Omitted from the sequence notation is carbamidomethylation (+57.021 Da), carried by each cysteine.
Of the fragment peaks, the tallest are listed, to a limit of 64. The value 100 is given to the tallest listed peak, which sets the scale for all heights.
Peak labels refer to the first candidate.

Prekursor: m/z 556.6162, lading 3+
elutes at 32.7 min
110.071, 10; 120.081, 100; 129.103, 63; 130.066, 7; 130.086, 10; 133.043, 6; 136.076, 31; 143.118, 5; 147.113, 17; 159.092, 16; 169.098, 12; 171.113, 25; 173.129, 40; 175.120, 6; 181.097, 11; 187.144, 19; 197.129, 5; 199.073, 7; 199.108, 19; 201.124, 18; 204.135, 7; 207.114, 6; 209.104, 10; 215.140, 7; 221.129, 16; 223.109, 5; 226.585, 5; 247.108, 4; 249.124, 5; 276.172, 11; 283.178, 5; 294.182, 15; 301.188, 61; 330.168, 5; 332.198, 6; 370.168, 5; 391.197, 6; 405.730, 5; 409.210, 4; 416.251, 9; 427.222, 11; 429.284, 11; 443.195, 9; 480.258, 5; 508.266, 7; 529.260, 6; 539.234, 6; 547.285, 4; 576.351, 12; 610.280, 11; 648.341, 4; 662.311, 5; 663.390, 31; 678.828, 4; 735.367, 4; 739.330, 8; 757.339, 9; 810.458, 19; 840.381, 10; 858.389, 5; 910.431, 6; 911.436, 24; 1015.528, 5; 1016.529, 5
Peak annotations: 120.081 Imm-F; 129.103 y1-H2O; 130.086 y1-NH3; 147.113 y1; 171.113 a2; 181.097 b2-H2O; 187.144 int TI-CO; 197.129 int TI-H2O; 199.108 b2; 204.135 y2; 215.140 int TI; 221.129 int TF-CO; 249.124 int TF; 276.172 int FK; 283.178 y3-H2O; 294.182 b3-H2O; 301.188 y3; 330.168 int TID; 332.198 y6++; 405.730 y7++; 409.210 b4-H2O; 427.222 b4; 429.284 y4; 576.351 y5; 610.280 b7-H2O; 663.390 y6; 678.828 y13++; 735.367 y14++; 739.330 b8-H2O; 757.339 b8; 810.458 y7; 840.381 b9-H2O; 858.389 b9
Peptide: PTIDGGSETFSFKPGK
Posterior probability: 99%
Mods: none | Elemental formula: C75H114N18O25 | Calculated monoisotopic mass: 1666.8203 Da | Mass error: +3.9 ppm | Share of listed intensity explained: 65% | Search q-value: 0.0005 | Source protein: Oxygen-evolving enhancer protein 1-1, chloroplastic (PSBO1, P23321) | Position in protein: 115-130 | Specificity: one end was not made by the enzyme | Order not shown by the fragments: P1-T2, G5-E8

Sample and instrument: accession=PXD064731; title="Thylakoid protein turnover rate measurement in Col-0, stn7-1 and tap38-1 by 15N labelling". The material is from Arabidopsis thaliana. Conditions of this sample: strain: Col-0; genotype: wild type; treatment: 15N metabolic labelling. The protein sample was treated with trypsin for digestion. The instrument was Orbitrap Exploris 240, and the fragmentation method was HCD.